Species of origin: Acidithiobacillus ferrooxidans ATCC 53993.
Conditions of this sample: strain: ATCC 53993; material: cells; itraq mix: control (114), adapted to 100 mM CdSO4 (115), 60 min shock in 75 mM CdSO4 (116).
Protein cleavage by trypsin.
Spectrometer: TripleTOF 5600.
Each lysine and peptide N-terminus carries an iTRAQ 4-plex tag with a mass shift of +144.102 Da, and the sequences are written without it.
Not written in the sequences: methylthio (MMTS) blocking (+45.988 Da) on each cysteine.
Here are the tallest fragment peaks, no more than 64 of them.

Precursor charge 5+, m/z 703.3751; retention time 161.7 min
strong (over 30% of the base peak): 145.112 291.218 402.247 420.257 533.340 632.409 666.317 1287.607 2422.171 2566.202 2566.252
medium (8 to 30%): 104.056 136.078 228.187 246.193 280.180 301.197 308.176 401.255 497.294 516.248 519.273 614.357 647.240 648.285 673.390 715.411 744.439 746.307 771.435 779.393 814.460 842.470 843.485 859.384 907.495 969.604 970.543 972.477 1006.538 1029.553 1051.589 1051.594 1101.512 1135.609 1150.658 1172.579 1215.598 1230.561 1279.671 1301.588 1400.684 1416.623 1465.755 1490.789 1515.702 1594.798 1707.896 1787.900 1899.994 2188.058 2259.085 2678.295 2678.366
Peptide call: YAGTEIKVEGEELLVMREDDIMAVIEK
How sure: 0.99
Molecular formula: C146[13C]9H258N35[15N]3O49S2
Calculated mass: 3511.8519 Da
Bond coverage: 13 of 26
Peak identities: [(136.078, "immonium Y"), (280.180, "a1"), (291.218, "y1"), (308.176, "b1"), (402.247, "y2-H2O"), (420.257, "y2"), (519.273, "b4-H2O"), (533.340, "y3"), (632.409, "y4"), (666.317, "b5"), (779.393, "b6"), (1051.594, "b7"), (1150.658, "b8"), (1465.755, "b11"), (1490.789, "b24++"), (1594.798, "b12"), (1707.896, "b13"), (2566.252, "b20")]